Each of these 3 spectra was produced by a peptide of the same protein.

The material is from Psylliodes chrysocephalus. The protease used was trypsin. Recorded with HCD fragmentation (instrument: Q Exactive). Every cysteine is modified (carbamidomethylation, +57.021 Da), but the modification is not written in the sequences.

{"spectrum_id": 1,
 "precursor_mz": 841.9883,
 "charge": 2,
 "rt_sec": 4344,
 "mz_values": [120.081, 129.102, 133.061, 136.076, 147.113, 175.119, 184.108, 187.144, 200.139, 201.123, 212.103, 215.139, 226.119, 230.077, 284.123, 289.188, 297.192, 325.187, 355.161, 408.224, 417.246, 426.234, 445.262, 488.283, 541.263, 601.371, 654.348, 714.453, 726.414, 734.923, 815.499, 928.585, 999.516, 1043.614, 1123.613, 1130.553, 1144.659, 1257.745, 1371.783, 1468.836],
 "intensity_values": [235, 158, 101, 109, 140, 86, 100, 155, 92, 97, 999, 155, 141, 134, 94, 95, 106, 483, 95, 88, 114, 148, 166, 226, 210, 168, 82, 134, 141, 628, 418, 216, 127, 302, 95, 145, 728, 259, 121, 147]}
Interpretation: LTPNITDITLLAQAAK (secure, 99%)
Assignments: 147.11 is y1, 289.19 is y3, 417.25 is y4, 488.28 is y5, 601.37 is y6, 714.45 is y7, 815.50 is y8, 928.59 is y9, 1043.61 is y10, 1144.66 is y11, 1257.75 is y12, 1371.78 is y13, 1468.84 is y14, 734.92 is y14++, 215.14 is b2, 426.23 is b4, 129.10 is y1-H2O, 200.14 is y2-H2O, 201.12 is y2-NH3, 726.41 is y14-NH3++, 408.22 is b4-H2O, 187.14 is a2, 184.11 is internal PN-CO, 212.10 is internal PN, 325.19 is internal PNI, 541.26 is internal PNITD, 654.35 is internal PNITDI

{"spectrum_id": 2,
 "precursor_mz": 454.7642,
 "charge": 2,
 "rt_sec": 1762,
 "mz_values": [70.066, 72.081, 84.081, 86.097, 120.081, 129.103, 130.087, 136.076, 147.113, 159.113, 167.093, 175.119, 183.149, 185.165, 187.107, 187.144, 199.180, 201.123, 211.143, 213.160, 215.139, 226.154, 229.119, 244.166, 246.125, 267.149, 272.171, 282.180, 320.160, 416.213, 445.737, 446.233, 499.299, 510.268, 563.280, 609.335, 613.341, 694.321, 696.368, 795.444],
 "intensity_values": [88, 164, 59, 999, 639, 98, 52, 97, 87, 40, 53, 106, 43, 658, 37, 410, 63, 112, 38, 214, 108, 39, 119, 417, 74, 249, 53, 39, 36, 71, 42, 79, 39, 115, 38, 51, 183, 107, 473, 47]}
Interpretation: IVSVTFSR (secure, 99%)
Assignments: 175.12 is y1, 510.27 is y4, 609.34 is y5, 696.37 is y6, 795.44 is y7, 213.16 is b2, 282.18 is b3-H2O, 185.17 is a2, 159.11 is internal VS-CO, 187.11 is internal VS, 201.12 is internal VT, 72.08 is immonium V, 86.10 is immonium L/I, 120.08 is immonium F

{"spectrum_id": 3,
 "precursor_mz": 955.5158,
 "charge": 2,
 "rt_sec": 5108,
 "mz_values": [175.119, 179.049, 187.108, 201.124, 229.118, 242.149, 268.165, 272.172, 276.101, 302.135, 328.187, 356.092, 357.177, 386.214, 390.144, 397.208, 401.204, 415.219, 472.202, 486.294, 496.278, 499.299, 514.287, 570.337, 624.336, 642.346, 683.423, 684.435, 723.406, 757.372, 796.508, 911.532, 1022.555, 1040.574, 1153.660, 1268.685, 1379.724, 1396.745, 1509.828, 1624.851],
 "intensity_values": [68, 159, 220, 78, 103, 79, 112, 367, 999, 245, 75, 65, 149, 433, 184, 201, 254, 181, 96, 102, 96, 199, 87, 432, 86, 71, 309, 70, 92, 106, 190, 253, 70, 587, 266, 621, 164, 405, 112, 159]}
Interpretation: VSVDLQDIEDILALNPR (secure, 99%)
Assignments: 175.12 is y1, 272.17 is y2, 386.21 is y3, 499.30 is y4, 570.34 is y5, 683.42 is y6, 796.51 is y7, 911.53 is y8, 1040.57 is y9, 1153.66 is y10, 1268.69 is y11, 1396.75 is y12, 1509.83 is y13, 1624.85 is y14, 187.11 is b2, 401.20 is b4, 514.29 is b5, 642.35 is b6, 757.37 is b7, 1022.56 is y9-H2O, 1379.72 is y12-NH3, 268.17 is b3-H2O, 496.28 is b5-H2O, 624.34 is b6-H2O, 486.29 is a5, 201.12 is internal DL-CO, 229.12 is internal DL, 242.15 is internal LQ, 302.14 is internal SVD, 328.19 is internal VDL, 357.18 is internal DLQ, 415.22 is internal SVDL, 472.20 is internal DLQD

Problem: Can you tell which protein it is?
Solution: Dihydropyrimidine dehydrogenase [NADP(+)] (PSYICH_LOCUS12909, A0A9P0D0K9).

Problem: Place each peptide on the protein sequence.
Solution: VSVDLQDIEDILALNPR (4-20), IVSVTFSR (403-410), LTPNITDITLLAQAAK (707-722).

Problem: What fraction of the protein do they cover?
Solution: 41 of 1041 residues (4%).